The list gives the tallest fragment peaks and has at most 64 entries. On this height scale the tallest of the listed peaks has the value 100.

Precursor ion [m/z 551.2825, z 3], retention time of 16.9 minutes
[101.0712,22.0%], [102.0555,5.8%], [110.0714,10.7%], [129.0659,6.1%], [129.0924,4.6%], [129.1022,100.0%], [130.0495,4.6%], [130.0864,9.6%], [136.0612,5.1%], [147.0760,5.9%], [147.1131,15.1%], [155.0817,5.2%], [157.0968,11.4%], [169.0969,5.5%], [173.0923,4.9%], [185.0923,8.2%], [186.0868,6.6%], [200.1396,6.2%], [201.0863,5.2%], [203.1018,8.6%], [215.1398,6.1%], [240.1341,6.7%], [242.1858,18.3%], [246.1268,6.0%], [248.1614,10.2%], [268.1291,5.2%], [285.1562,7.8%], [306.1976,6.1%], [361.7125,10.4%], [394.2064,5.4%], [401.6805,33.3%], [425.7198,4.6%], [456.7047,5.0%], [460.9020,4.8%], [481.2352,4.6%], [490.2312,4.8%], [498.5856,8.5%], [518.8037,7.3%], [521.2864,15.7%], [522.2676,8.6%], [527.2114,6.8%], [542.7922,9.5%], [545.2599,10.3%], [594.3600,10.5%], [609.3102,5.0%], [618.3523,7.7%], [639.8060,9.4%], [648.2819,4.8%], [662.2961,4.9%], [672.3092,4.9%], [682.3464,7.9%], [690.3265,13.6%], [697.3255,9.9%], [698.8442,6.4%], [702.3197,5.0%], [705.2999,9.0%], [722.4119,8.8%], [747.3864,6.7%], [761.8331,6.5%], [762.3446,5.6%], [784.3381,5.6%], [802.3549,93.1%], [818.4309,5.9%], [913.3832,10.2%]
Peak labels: 147.1131 y(1) +K | 203.1018 y(3)^2 +EE | 648.2819 y(5) +NE | 705.2999 y(6) +G | 802.3549 y(7) +P | 401.6805 y(7)^2 | 242.1858 b(2) +LK | 594.3600 b(6) | 722.4119 b(7) +Q | 361.7125 b(7)^2 | 129.1022 y(1)-H2O | 130.0864 y(1)-NH3 | 784.3381 y(7)-H2O | 913.3832 y(8)-NH3 | 456.7047 y(8)-H2O^2 | 394.2064 int(PPAQ) | 522.2676 int(PPAQQ) | 527.2114 int(PGNEE) | 101.0712 Q immonium | 102.0555 E immonium
Suggested sequence: LKSPPAQQPGNEEEK (confidence 99%)
Modifications: none; Formula: C70H114N20O26; Calculated monoisotopic mass: 1650.8213 Da; Share of listed intensity explained: 56%; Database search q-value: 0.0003; From protein: PDZ domain-containing protein 4 (PDZD4, Q76G19); Species: Homo sapiens; Measured neutral mass: 1650.826 Da

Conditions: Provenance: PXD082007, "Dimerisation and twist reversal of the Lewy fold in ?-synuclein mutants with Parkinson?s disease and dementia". Species sampled: Homo sapiens. Recorded for this sample: material: brain; extract: sarkosyl-insoluble fraction; method: label-free LC-MS/MS, Q Exactive Plus. Proteolysis was carried out with trypsin. The fragments were produced by HCD.